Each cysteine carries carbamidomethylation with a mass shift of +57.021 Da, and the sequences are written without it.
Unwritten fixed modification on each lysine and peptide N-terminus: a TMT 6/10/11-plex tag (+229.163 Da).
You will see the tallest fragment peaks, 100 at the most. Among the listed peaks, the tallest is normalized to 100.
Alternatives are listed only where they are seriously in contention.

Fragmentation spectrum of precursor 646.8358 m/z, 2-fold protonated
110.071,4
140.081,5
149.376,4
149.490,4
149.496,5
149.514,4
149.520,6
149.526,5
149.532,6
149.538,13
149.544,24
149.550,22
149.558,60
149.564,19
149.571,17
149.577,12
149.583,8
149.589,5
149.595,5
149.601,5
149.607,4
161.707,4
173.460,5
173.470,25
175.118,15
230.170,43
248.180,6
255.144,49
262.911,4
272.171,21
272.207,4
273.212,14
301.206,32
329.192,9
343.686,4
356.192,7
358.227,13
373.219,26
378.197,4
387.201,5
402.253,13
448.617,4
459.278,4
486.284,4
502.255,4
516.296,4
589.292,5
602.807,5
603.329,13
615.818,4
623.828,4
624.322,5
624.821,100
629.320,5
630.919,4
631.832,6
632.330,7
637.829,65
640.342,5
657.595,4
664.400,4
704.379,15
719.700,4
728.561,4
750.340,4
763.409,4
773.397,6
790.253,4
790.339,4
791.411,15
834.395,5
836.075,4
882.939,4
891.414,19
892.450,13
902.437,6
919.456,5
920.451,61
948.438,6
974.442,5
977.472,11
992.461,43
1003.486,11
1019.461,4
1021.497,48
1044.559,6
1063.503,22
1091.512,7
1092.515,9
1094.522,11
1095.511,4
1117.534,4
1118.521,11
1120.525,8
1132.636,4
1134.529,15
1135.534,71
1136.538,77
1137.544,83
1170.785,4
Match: ATGGSTSETPR (confidence 0.99)
Formula: C49[13C]4H90N15[15N]O21 | Error: -0.0 ppm | Explained intensity: 40% | Bonds covered: 10 of 10 | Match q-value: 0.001 | Protein: Trehalase (CTHT_0056580, G0SCB0) | Residues: 572-582 | Neutral mass: 1291.657 Da | Termini: one end was not made by the enzyme | Residues whose order the peaks leave open: none
Fragment matches: y1 at 175.118 | cleaved tag at 230.170 | y2-NH3 at 255.144 | y2 at 272.171 | a1 at 273.212 | b1 at 301.206 | y3-NH3 at 356.192 | y3 at 373.219 | b2 at 402.253 | b3 at 459.278 | y4 at 502.255 | b4 at 516.296 | y5 at 589.292 | b5 at 603.329 | precursor-H2O++ at 637.829 | b6 at 704.379 | a7 at 763.409 | b7-H2O at 773.397 | b7 at 791.411 | y8 at 834.395 | y9 at 891.414 | a8 at 892.450 | b8-H2O at 902.437 | b8 at 920.451 | y10-H2O at 974.442 | y10 at 992.461 | b9-H2O at 1003.486 | b9 at 1021.497

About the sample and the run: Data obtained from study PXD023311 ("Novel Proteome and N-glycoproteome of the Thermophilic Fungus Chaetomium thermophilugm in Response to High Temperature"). Material from Thermochaetoides thermophila was analysed. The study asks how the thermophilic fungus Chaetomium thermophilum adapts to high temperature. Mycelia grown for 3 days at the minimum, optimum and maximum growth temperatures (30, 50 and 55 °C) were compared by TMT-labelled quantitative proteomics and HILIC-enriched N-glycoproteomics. Protein digestion was performed with trypsin. For these measurements the instrument was Q Exactive Plus and fragmentation was done by HCD.